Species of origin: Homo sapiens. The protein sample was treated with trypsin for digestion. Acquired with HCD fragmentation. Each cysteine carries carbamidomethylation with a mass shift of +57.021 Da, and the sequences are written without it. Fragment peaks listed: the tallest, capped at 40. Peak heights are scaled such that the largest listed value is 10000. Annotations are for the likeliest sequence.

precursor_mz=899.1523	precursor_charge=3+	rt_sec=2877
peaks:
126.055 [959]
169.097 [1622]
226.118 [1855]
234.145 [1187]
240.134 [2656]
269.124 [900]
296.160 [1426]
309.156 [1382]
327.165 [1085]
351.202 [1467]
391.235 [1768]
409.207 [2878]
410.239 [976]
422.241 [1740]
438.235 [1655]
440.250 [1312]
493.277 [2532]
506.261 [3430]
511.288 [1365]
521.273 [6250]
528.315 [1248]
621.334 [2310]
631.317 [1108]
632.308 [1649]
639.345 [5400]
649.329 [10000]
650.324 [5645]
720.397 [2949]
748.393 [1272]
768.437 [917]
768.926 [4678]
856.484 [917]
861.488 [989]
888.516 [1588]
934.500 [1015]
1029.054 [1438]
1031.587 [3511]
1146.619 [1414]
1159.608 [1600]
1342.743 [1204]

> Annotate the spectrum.
234.145 -> y2 +SK; 438.235 -> y4 +GF; 649.329 -> y6 +PN; 748.393 -> y7 +V; 861.488 -> y8 +L; 1031.587 -> y10 +GI; 1146.619 -> y11 +N[Deamidated]; 1342.743 -> y13 +PV; 720.397 -> y14++ +P; 768.926 -> y15++ +P; 1029.054 -> y20++; 169.097 -> b2 +PA; 240.134 -> b3 +A; 327.165 -> b4 +S; 440.250 -> b5 +L; 511.288 -> b6 +A; 639.345 -> b7 +Q; 934.500 -> b10 +PPT; 1159.608 -> b12 +PQ; 631.317 -> y6-H2O; 632.308 -> y6-NH3; 309.156 -> b4-H2O; 422.241 -> b5-H2O; 493.277 -> b6-H2O; 621.334 -> b7-H2O; 226.118 -> internal QP; 269.124 -> internal PNG; 296.160 -> internal PPT; 391.235 -> internal PPPV; 409.207 -> internal PPVN[Deamidated]; 410.239 -> internal LAQP; 506.261 -> internal PPPVN[Deamidated]; 521.273 -> internal PPTPQ

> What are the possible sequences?
PAASLAQPPTPQPPPVN[Deamidated]GILVPNGFSK
Assignment confidence: 99%

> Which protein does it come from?
Interferon regulatory factor 2-binding protein 2 (IRF2BP2, Q7Z5L9), residues 138 to 164.

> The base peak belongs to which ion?
Ion: y6. m/z: 649.329. Corresponds to the last 6 residues (PNGFSK), charge 1+.